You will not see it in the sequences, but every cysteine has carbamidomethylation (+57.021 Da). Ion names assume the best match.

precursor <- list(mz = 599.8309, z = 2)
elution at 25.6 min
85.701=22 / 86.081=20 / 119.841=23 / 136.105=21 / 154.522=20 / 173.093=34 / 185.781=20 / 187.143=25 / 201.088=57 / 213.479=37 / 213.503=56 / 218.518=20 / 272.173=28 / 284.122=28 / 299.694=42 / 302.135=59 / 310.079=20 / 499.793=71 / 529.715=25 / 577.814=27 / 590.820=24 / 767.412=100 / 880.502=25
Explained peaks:
m/z 173.093: a(2)
m/z 201.088: b(2)
m/z 272.173: y(2)
m/z 284.122: b(3)-18
m/z 302.135: b(3)
m/z 499.793: y(8)^2
m/z 590.820: prec-18^2
m/z 767.412: y(6)-17
m/z 880.502: y(7)-17
Best hit: AETIGEK[Acetyl]RPR
Confidence: 0.90
Molecular formula: C50H87N17O17
Precursor error: +0.6 ppm
Explained intensity: 53%

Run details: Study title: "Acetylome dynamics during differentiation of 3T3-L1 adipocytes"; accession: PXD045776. Taxon: Mus musculus. Experimental condition: strain: 3T3-L1; material: differentiating adipocyte cells; extract: acetyl-lysine peptide immunoaffinity enrichment. Digestion of the proteins employed trypsin. Which instrument? Q Exactive HF.